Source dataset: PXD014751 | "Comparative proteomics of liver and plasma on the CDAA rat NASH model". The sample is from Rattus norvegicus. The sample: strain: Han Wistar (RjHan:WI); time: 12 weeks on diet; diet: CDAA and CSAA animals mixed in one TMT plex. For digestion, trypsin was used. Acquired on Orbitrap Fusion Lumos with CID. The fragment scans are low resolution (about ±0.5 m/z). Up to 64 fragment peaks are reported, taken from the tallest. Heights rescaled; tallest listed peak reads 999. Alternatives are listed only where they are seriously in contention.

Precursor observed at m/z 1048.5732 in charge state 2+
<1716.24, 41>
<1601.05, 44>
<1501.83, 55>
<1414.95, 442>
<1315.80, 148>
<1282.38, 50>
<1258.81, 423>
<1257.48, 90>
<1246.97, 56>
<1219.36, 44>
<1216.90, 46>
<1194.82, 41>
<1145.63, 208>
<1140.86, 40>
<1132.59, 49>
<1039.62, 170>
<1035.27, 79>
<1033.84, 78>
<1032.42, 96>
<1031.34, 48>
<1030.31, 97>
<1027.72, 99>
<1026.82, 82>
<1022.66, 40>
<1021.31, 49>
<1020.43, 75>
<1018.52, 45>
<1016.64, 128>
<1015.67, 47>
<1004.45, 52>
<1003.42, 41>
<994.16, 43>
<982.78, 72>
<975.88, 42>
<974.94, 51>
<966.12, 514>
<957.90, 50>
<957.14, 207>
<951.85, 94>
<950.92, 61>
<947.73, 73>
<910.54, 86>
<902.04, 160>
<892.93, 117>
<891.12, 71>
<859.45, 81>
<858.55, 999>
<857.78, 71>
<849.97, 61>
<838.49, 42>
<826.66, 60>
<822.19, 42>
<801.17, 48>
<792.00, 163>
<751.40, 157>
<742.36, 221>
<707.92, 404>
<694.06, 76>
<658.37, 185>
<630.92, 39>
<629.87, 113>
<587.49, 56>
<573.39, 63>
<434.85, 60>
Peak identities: [(838.49, "y8"), (587.49, "b1 +(tmt)-K(tmt)"), (1145.63, "b6"), (1258.81, "b7 +L"), (629.87, "b7 2+"), (1315.80, "b8 +G"), (658.37, "b8 2+"), (1414.95, "b9 +V"), (707.92, "b9 2+"), (1501.83, "b10 +S"), (751.40, "b10 2+"), (1601.05, "b11 +V"), (858.55, "b12 2+ +D"), (902.04, "b13 2+ +S"), (966.12, "b14 2+ +Q"), (1018.52, "a5"), (1039.62, "p-H2O 2+")]
Best match: (tmt)-K(tmt)LGC(cam)EVLGVSVDSQF
Confidence: confident
Chemical formula: C87[13C]8H156N20[15N]2O28S | Monoisotopic mass: 2095.1389 Da | Precursor mass error: -3.4 ppm | Backbone bonds with an ion: 10 of 14 | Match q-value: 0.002 | Measured neutral mass: 2095.132 Da | Residues the ladder does not order: L2-V6